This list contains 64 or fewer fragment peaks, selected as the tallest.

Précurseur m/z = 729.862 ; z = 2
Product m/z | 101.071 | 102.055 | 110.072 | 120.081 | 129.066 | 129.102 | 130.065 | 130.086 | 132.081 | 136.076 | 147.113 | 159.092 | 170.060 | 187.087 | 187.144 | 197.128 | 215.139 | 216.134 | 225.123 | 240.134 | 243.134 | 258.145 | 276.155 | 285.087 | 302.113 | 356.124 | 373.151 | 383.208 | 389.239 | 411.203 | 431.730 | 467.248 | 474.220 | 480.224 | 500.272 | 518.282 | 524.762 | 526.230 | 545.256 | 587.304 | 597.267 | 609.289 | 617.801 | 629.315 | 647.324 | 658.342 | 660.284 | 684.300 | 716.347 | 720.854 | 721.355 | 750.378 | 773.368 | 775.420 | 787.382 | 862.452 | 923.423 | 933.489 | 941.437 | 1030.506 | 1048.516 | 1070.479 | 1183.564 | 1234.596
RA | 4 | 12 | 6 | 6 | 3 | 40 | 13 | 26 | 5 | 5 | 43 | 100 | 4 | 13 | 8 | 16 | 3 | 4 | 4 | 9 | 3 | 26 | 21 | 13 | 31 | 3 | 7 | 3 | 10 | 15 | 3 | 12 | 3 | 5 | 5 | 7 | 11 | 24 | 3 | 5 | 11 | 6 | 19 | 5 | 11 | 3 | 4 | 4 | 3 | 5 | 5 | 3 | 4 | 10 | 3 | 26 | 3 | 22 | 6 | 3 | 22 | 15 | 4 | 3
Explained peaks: y1+ = 147.113; y2+ = 276.155; y3+ = 389.239; y4+ = 518.282; y5+ = 647.324; y6+ = 775.420; y7+ = 862.452; y7++ = 431.730; y8+ = 933.489; y8++ = 467.248; y9+ = 1048.516; y9++ = 524.762; y10+ = 1234.596; y10++ = 617.801; b2+ = 225.123; b3+ = 411.203; b4+ = 526.230; b5+ = 597.267; b6+ = 684.300; b8+ = 941.437; b9+ = 1070.479; b10+ = 1183.564; y1-H2O+ = 129.102; y1-NH3+ = 130.086; y2-H2O+ = 258.145; y4-H2O+ = 500.272; y5-H2O+ = 629.315; y9-H2O+ = 1030.506; y10-NH3++ = 609.289; b8-H2O+ = 923.423; a2+ = 197.128; a3+ = 383.208; p-H2O++ = 720.854; int(EI-CO) = 215.139; int(SK) = 216.134; int(EI) = 243.134; int(WD) = 302.113; int(WDA) = 373.151; int(SKEE) = 474.220; imm. Q = 101.071; imm. E = 102.055; imm. W = 159.092; p-H2O++ 13C = 721.355
First choice: [-17.0265]-QIWDASKEEIEK
Certainty: confident
Also possible: none close
Elemental formula: C65H99N15O23 | Calculated monoisotopic mass: 1457.7038 Da | Bond coverage: 10 of 11 | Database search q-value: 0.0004 | Source protein: Putative creatinine amidohydrolase (Cst_c10320, L7VIX2) | Precursor neutral mass: 1457.709 Da

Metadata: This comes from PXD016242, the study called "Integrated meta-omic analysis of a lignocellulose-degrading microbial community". The digest was prepared with trypsin. Instrument used: Q Exactive. Fragmentation used: HCD.